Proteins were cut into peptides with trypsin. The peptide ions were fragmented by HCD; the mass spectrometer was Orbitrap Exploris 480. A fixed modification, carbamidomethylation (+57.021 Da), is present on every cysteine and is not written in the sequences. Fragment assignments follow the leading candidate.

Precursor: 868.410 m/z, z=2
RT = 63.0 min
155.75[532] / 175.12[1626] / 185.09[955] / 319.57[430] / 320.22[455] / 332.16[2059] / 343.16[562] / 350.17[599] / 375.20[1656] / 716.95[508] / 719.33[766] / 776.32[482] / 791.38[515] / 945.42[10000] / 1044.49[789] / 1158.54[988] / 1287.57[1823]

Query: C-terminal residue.
Arginine, symbol R.

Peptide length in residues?
Number of residues: 16.

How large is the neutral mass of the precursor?
The expression (m/z − 1.00728) × 2 evaluates to 1734.805 Da.

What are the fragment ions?
y1 175.12, y3 375.20, y7 719.33, y9 945.42, y10 1044.49, y11 1158.54, y12 1287.57, b3 350.17, b7 791.38, b2-H2O 185.09, b3-H2O 332.16, internal-VEN 343.16

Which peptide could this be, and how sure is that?
TTFVENVPESAADAER
Reliability: 99%
Competing matches: none

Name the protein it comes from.
Uncharacterized ABC-type transport system, periplasmic component/surface lipoprotein (Rmet_0794, Q1LQ96), residues 85 to 100.

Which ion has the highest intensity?
The m/z 945.42 peak is y9, meaning the last 9 residues (PESAADAER), charge 1+.

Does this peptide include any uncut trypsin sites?
No.

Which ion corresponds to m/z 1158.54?
That's y11 at m/z 1158.54, in other words the last 11 residues (NVPESAADAER), charge 1+.